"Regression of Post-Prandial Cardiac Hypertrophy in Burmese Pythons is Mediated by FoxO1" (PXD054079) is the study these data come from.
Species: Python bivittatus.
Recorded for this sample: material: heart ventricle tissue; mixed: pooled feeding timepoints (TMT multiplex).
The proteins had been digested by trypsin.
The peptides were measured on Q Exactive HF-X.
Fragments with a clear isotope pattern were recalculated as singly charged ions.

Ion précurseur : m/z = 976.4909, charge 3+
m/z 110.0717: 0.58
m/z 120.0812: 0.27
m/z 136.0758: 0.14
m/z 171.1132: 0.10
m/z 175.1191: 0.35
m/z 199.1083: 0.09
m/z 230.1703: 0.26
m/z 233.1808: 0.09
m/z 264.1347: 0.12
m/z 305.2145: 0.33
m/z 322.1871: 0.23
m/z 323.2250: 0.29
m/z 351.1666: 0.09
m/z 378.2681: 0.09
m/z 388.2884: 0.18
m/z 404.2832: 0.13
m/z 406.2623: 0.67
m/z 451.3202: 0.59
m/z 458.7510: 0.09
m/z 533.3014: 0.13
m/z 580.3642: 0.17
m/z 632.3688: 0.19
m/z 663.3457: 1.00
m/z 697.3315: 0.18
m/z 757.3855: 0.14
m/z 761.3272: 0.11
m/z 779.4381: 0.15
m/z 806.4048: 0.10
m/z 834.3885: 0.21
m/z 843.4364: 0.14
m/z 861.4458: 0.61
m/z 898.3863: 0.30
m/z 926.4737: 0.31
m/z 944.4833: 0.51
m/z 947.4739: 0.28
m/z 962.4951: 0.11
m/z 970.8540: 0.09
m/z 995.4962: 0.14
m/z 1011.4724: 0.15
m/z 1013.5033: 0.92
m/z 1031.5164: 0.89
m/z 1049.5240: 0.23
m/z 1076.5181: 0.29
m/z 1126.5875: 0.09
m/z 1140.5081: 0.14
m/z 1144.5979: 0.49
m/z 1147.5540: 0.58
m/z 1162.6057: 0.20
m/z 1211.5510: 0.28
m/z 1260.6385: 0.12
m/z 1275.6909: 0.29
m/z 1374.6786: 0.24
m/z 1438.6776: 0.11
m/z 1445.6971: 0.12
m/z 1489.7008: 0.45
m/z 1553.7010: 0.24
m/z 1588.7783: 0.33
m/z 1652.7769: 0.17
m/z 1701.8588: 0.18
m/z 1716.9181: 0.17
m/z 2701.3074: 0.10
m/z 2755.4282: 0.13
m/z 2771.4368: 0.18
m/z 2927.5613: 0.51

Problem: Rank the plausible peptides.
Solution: [+304.2071]-TPC[+57.0215]PTTSLLVDNLAELHM[+15.9949]YEFR
Confidence: 0.99

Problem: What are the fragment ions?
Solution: 110.0717 H immonium, 120.0812 F immonium, 136.0758 Y immonium, 171.1132 PT-CO internal, 175.1191 y(1), 199.1083 PT internal, 305.2145 tag ion, 322.1871 y(2), 378.2681 a(1), 406.2623 b(1), 663.3457 b(3), 697.3315 y(5)-CH4SO, 761.3272 y(5), 834.3885 y(6)-CH4SO, 843.4364 b(5)-H2O, 861.4458 b(5), 898.3863 y(6), 944.4833 b(6)-H2O, 947.4739 y(7)-CH4SO, 962.4951 b(6), 1011.4724 y(7), 1031.5164 b(7)-H2O, 1049.5240 b(7), 1076.5181 y(8)-CH4SO, 1140.5081 y(8), 1144.5979 b(8)-H2O, 1147.5540 y(9)-CH4SO, 1162.6057 b(8), 1211.5510 y(9), 1260.6385 y(10)-CH4SO, 1275.6909 b(9), 1374.6786 y(11)-CH4SO, 1438.6776 y(11), 1489.7008 y(12)-CH4SO, 1553.7010 y(12), 1588.7783 y(13)-CH4SO, 1652.7769 y(13), 1701.8588 y(14)-CH4SO, 1716.9181 b(13)

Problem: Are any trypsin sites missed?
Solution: None present.

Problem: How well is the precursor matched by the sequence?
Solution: The error is -0.7 ppm, given a calculated m/z of 976.4916.

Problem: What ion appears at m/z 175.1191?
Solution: m/z 175.1191 represents y(1), namely the last residue (R), charge 1+.